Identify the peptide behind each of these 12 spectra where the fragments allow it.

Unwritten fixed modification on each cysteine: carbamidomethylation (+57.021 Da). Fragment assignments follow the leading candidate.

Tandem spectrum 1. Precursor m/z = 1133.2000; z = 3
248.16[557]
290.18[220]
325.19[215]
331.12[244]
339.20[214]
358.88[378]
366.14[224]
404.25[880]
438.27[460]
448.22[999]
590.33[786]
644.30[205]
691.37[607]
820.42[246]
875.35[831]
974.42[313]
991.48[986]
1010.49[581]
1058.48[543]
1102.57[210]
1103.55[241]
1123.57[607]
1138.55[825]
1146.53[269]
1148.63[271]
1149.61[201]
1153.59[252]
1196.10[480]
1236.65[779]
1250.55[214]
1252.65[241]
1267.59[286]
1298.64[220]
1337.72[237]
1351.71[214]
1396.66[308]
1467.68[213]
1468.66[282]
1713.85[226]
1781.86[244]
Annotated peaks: 248.16 [y2]; 331.12 [int(TND)]; 404.25 [y4]; 590.33 [y5]; 691.37 [y6]; 820.42 [y7]; 991.48 [y9]; 1010.49 [b9]; 1123.57 [b10]; 1138.55 [y10]; 1236.65 [b11]; 1250.55 [y11-17]; 1267.59 [y11]; 1337.72 [b12]; 1396.66 [y12]; 1467.68 [y13]
Possible peptides:
1. KSGTIFDNFLITNDEAYAEEFGNETWGVTK with an M+1 precursor, 60%
2. KSGTIFDNFLITN[Deamidated]DEAYAEEFGNETWGVTK, 25%
Neutral mass: 3396.578 Da (M+1 peak)

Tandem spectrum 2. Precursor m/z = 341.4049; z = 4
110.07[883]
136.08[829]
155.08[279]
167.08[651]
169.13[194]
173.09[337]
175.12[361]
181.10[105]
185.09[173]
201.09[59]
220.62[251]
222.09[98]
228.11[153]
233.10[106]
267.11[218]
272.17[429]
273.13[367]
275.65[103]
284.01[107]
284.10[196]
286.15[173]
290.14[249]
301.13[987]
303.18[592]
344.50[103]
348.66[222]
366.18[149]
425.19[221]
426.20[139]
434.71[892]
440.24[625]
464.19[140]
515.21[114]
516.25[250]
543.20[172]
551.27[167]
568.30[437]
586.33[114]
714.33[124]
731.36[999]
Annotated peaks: 110.07 [H immonium]; 136.08 [Y immonium]; 173.09 [a2]; 175.12 [y1]; 201.09 [b2]; 220.62 [y3^2]; 273.13 [int(YH-28)]; 286.15 [y2-17]; 290.14 [y6^3]; 301.13 [int(YH)]; 303.18 [y2]; 344.50 [y7^3]; 366.18 [y5^2]; 426.20 [y6-17^2]; 434.71 [y6^2]; 440.24 [y3]; 464.19 [int(YHY)]; 516.25 [y7^2]; 551.27 [y4-17]; 568.30 [y4]; 714.33 [y5-17]; 731.36 [y5]
Possible peptides:
1. AEMYHYQHQR, 99%
Chemical formula: C59H83N19O17S; Intensity explained: 71%; Neutral mass: 1361.590 Da; Order not fixed by the main ion series: A1-E2

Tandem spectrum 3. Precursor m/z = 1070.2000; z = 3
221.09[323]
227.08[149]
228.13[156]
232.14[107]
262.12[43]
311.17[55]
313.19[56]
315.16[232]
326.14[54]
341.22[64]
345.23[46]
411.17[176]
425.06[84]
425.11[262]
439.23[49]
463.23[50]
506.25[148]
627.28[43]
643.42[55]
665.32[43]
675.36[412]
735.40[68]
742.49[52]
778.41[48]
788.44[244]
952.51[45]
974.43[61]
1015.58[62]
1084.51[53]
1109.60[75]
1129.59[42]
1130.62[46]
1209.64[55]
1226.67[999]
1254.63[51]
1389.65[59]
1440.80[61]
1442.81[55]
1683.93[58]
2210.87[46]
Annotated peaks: 232.14 [y2]; 345.23 [y3]; 675.36 [y6]; 788.44 [y7]; 952.51 [y17-18^2]; 1209.64 [y11-18]; 1683.93 [y15]
Possible peptides:
1. MGQSSGLDASPPASTHELTIPNDLIGCIIGR with an M+1 precursor, 60%
2. anything else, 40%
Neutral mass: 3207.578 Da (M+1 peak)

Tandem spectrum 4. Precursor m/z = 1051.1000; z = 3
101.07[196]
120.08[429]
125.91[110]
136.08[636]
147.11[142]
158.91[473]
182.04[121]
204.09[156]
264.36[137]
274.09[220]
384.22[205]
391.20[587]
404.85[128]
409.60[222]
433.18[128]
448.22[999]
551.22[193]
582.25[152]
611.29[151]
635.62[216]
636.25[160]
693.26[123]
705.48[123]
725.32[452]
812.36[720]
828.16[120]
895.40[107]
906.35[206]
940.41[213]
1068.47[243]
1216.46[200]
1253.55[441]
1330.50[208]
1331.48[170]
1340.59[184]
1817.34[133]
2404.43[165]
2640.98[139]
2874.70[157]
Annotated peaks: 101.07 [Q immonium]; 120.08 [F immonium]; 136.08 [Y immonium]; 147.11 [y1]; 384.22 [y4-64]; 391.20 [y3]; 433.18 [b5]; 448.22 [y4]; 611.29 [y5]; 636.25 [b7-17]; 693.26 [b8-17]; 725.32 [y6]; 812.36 [y7]; 940.41 [y8]; 1068.47 [y9]; 1253.55 [y11]; 1330.50 [b14]; 1340.59 [y12]
Possible peptides:
1. FGGGNYGGGGNYNDFGNYSGQQQSNYGPM[Oxidation]K, 90%
Chemical formula: C135H183N39O48S; Intensity explained: 63%; Neutral mass: 3150.278 Da; Order not fixed by the main ion series: F1-N5, Y6-D14, F15-Y18, G20-Q21, P28-M29

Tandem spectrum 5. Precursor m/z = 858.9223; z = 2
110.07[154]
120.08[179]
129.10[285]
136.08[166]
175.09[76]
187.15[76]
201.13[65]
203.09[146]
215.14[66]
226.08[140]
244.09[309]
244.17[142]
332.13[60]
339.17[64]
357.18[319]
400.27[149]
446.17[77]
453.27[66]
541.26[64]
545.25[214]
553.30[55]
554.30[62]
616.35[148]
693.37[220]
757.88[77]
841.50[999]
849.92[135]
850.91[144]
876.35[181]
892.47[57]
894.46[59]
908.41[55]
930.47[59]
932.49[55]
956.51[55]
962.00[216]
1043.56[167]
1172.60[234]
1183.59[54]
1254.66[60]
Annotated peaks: 129.10 [y1-18]; 175.09 [a2]; 203.09 [b2]; 226.08 [int(EN-18)]; 244.09 [int(EN)]; 244.17 [y2]; 332.13 [b3]; 400.27 [y3]; 446.17 [b4]; 545.25 [b5]; 616.35 [y5]; 693.37 [y12^2]; 757.88 [y13^2]; 841.50 [y7]; 849.92 [precursor-18^2]; 876.35 [b8]; 1043.56 [y9]; 1172.60 [y10]; 1254.66 [y11-17]
Possible peptides:
1. AMENVESDPKTDRPK, 99%
Chemical formula: C70H117N21O27S; Intensity explained: 65%; Neutral mass: 1715.830 Da; Order not fixed by the main ion series: A1-M2, S7-D8, P9-K10, T11-D12, P14-K15

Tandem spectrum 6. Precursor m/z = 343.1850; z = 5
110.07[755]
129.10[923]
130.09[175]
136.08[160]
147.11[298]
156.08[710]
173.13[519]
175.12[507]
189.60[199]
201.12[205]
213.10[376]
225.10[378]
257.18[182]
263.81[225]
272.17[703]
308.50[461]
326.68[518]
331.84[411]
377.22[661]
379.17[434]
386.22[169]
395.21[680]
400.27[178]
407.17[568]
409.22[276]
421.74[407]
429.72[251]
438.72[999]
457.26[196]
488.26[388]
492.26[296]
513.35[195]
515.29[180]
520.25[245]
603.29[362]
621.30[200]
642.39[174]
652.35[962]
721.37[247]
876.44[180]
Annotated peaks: 110.07 [H immonium]; 156.08 [y1]; 173.13 [int(TV-28)]; 201.12 [int(TV)]; 213.10 [y2]; 225.10 [int(SH)]; 263.81 [y7^3]; 326.68 [y6^2]; 395.21 [y7^2]; 407.17 [b4-17]; 409.22 [y4]; 429.72 [y8-18^2]; 438.72 [y8^2]; 488.26 [y9^2]; 520.25 [b5-17]; 621.30 [b6-17]; 652.35 [y6]; 876.44 [y8]
Possible peptides:
1. QGTHITVVSHSRPVGH, 90%
Chemical formula: C73H118N26O22; Intensity explained: 53%; Neutral mass: 1710.889 Da; Order not fixed by the main ion series: Q1-V7, S11-R12, P13-V14

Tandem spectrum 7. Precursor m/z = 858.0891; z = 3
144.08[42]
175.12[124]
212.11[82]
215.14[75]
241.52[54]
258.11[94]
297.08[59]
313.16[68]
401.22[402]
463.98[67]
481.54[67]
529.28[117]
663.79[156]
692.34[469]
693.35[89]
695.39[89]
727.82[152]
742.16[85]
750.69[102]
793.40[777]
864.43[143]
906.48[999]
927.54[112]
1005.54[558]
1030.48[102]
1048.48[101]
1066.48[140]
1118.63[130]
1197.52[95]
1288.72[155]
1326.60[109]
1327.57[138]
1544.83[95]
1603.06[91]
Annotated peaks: 175.12 [y1]; 215.14 [a2]; 258.11 [int(EQ)]; 401.22 [y3]; 529.28 [y4]; 663.79 [b12^2]; 692.34 [y5]; 727.82 [b13^2]; 793.40 [y6]; 864.43 [b8]; 906.48 [y7]; 1005.54 [y8]; 1048.48 [b10-18]; 1066.48 [b10]; 1118.63 [y9]; 1197.52 [b11]
Possible peptides:
1. EIADHGQIDSMEQLVLTYQPER, 99%
Chemical formula: C110H174N30O39S; Intensity explained: 74%; Neutral mass: 2571.245 Da; Order not fixed by the main ion series: E1-I8, D9-S10, P20-E21

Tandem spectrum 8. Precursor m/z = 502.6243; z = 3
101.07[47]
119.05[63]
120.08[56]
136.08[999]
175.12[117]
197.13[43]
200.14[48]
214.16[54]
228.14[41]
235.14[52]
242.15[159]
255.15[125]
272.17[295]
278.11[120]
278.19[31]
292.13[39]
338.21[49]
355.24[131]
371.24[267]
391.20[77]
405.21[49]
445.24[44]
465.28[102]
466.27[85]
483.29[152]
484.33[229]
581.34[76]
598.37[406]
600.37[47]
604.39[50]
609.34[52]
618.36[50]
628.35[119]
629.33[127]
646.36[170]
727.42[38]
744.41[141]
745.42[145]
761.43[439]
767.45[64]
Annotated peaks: 101.07 [a1]; 136.08 [Y immonium]; 175.12 [y1]; 197.13 [int(VP)]; 200.14 [int(NL-28)]; 214.16 [a2]; 228.14 [int(NL)]; 242.15 [b2]; 255.15 [y2-17]; 272.17 [y2]; 278.11 [int(YN)]; 292.13 [int(QY)]; 338.21 [b3-17]; 355.24 [b3]; 371.24 [y3]; 391.20 [int(QYV)]; 405.21 [int(LQY)]; 465.28 [b4-18]; 466.27 [b4-17]; 483.29 [b4]; 484.33 [y4]; 581.34 [y5-17]; 598.37 [y5]; 618.36 [a5]; 628.35 [b5-18]; 629.33 [b5-17]; 646.36 [b5]; 727.42 [b6-18]; 744.41 [y6-17]; 761.43 [y6]
Possible peptides:
1. QLLQYVYNLVPR, 99%
Chemical formula: C71H112N18O18; Intensity explained: 89%; Neutral mass: 1504.851 Da; Order not fixed by the main ion series: Q1-L2

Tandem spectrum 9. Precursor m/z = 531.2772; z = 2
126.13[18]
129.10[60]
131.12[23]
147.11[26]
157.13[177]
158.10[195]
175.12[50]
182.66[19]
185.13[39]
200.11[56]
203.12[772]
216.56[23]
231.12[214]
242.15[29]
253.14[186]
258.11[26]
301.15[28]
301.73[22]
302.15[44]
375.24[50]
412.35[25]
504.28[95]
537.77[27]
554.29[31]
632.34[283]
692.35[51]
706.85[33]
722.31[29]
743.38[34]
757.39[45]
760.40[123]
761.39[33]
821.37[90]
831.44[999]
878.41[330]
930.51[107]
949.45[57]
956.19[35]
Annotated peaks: 175.12 [y1]; 200.11 [int(AQ)]; 203.12 [a2]; 231.12 [b2]; 258.11 [int(QE)]; 302.15 [b3]; 375.24 [y3]; 504.28 [y4]; 632.34 [y5]; 743.38 [y6-17]; 760.40 [y6]; 831.44 [y7]; 930.51 [y8]
Possible peptides:
1. MVAQQESIR, 99%
Chemical formula: C43H76N14O15S; Intensity explained: 64%; Neutral mass: 1060.540 Da; Order not fixed by the main ion series: S7-I8

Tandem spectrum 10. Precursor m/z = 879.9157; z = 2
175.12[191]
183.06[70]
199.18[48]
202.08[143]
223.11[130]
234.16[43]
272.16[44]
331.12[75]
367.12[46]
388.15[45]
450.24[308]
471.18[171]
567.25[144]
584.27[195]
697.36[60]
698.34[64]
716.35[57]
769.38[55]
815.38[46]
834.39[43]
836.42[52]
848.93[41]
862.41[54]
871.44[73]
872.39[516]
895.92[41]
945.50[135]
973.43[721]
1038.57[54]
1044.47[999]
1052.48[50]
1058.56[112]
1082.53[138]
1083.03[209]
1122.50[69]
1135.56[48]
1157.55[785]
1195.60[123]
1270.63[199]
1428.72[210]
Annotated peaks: 175.12 [y1]; 202.08 [b2]; 272.16 [int(GTL)]; 331.12 [b3]; 388.15 [b4]; 450.24 [y4]; 471.18 [b5-18]; 584.27 [b6-18]; 697.36 [b7-18]; 698.34 [b7-17]; 769.38 [b8-17]; 815.38 [y7]; 872.39 [y8]; 973.43 [y9]; 1044.47 [y10]; 1157.55 [y11]; 1270.63 [y12]; 1428.72 [y14]
Possible peptides:
1. NSEGTLLATGSYDGFAR, 99%
Chemical formula: C75H115N21O28; Intensity explained: 73%; Neutral mass: 1757.817 Da; Order not fixed by the main ion series: N1-S2, S11-D13, G14-A16

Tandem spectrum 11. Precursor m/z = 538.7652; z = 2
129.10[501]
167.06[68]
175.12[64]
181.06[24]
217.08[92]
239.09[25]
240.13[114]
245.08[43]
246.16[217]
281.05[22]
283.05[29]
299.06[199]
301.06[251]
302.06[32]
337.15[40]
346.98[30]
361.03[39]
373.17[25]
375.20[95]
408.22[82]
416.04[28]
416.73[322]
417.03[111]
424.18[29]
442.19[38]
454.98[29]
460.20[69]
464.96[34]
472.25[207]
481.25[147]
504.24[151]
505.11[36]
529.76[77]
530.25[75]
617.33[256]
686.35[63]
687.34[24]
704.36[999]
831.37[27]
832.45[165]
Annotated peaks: 175.12 [y1]; 217.08 [a2]; 245.08 [b2]; 246.16 [y2]; 373.17 [b3]; 375.20 [y3]; 408.22 [y7-17^2]; 416.73 [y7^2]; 442.19 [b4-18]; 460.20 [b4]; 472.25 [y8-18^2]; 481.25 [y8^2]; 504.24 [y4]; 529.76 [precursor-18^2]; 530.25 [precursor-17^2]; 617.33 [y5]; 686.35 [y6-18]; 704.36 [y6]; 831.37 [b7]; 832.45 [y7]
Possible peptides:
1. DEKSLEEAR, 99%
Chemical formula: C43H73N13O19; Intensity explained: 66%; Neutral mass: 1075.516 Da; Order not fixed by the main ion series: none

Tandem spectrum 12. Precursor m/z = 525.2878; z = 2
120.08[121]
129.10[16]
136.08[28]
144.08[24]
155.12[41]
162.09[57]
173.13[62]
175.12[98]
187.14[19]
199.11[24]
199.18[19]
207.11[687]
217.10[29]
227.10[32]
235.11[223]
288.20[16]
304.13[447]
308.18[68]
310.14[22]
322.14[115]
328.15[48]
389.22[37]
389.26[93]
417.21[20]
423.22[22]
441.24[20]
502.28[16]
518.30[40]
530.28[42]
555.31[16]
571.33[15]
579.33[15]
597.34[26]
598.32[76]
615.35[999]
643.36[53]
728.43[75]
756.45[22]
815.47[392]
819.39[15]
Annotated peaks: 120.08 [F immonium]; 175.12 [y1]; 199.11 [int(PE-28)]; 207.11 [a2]; 217.10 [b2-18]; 227.10 [int(PE)]; 235.11 [b2]; 288.20 [y2]; 304.13 [b3-18]; 308.18 [y5^2]; 310.14 [int(PET-18)]; 322.14 [b3]; 328.15 [int(PET)]; 417.21 [b4-18]; 441.24 [int(IPET)]; 518.30 [y4]; 597.34 [y5-18]; 598.32 [y5-17]; 615.35 [y5]; 728.43 [y6]; 815.47 [y7]
Possible peptides:
1. SFSIPETIR, 99%
Chemical formula: C47H76N12O15; Intensity explained: 85%; Neutral mass: 1048.561 Da; Order not fixed by the main ion series: S1-F2, E6-T7

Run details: The analysed material came from Homo sapiens. Note that fragmentation was by HCD.